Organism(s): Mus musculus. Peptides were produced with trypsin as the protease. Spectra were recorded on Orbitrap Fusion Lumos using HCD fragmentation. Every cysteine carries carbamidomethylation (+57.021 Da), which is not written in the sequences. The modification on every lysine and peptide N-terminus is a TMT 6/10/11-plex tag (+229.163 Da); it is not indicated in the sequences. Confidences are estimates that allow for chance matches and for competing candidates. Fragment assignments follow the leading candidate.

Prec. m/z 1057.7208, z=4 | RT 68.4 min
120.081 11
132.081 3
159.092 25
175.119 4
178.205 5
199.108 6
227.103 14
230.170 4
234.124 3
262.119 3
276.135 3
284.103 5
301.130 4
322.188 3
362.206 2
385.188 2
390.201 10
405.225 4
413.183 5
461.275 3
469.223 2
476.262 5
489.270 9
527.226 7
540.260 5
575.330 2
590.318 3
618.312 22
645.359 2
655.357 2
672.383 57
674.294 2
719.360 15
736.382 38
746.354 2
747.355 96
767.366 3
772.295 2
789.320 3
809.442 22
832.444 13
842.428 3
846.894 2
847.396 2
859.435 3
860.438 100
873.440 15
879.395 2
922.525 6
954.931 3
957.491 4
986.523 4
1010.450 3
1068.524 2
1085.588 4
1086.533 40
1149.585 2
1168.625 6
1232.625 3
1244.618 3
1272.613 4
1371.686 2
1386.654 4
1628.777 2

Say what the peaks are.
120.081 [imm. F]; 159.092 [imm. W]; 175.119 [y1]; 199.108 [PE-CO internal]; 227.103 [PE internal]; 230.170 [tag ion]; 262.119 [y4-NH3²⁺]; 276.135 [FQ internal]; 301.130 [WN internal]; 322.188 [y2]; 362.206 [a1]; 390.201 [b1]; 405.225 [y3-CH4SO]; 413.183 [PEW internal]; 461.275 [a2]; 469.223 [y3]; 476.262 [y4-CH4SO]; 489.270 [b2]; 527.226 [PEWN internal]; 540.260 [y4]; 575.330 [y5-CH4SO]; 590.318 [a3]; 618.312 [b3]; 672.383 [y6-CH4SO]; 674.294 [PEWNF internal]; 719.360 [y6-NH3]; 736.382 [y6]; 747.355 [b4]; 789.320 [PEWNFD internal]; 809.442 [y7-CH4SO]; 832.444 [a5]; 842.428 [b5-H2O]; 860.438 [b5]; 873.440 [y7]; 922.525 [y8-CH4SO]; 957.491 [b6]; 986.523 [y8]; 1068.524 [b7-H2O]; 1085.588 [y9-CH4SO]; 1086.533 [b7]; 1149.585 [y9]; 1232.625 [y10-CH4SO]; 1244.618 [a8]; 1272.613 [b8]; 1386.654 [b9]

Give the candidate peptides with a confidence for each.
1) CVEELPEWNFDGSSTFQSEGSNSDM[+15.9949]YLHPVAM[+15.9949]FR [almost certain]

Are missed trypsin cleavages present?
None present.

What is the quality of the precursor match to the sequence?
The theoretical m/z is 1057.7197, which gives an error of +1.0 ppm.

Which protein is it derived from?
Glutamine synthetase (Glul, P15105), residues 53 to 86.

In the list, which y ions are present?
y1, y2, y3, y4, y6, y7, y8 and y9.